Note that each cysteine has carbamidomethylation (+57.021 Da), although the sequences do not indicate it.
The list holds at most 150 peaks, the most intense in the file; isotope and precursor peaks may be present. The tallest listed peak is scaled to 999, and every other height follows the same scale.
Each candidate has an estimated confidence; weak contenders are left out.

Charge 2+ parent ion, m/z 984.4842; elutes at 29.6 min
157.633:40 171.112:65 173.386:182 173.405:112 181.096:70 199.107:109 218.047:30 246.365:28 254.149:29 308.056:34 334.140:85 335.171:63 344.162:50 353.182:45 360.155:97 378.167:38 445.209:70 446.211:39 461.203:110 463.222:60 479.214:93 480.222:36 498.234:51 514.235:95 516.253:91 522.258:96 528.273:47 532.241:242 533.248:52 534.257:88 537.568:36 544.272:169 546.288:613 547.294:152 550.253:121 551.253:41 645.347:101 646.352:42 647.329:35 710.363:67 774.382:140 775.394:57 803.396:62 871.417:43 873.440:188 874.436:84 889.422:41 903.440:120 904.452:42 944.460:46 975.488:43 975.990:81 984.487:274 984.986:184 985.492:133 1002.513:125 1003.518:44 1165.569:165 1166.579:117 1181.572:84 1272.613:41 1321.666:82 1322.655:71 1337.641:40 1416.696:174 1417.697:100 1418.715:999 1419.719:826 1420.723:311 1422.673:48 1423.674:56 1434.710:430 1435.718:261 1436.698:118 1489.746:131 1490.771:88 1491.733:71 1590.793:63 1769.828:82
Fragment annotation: no assignments
Sequences that fit: no confident match
Neutral mass: 1966.954 Da

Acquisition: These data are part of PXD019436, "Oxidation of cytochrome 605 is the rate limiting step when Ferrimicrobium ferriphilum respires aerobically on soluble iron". Sampled organism(s): Ferrimicrobium acidiphilum DSM 19497. The sample: run type: fraction series; strain: DSM 19497; material: cells; fraction: basic reverse phase fraction 06. Digestion protease: trypsin. MS/MS on Orbitrap Fusion, fragmentation by HCD.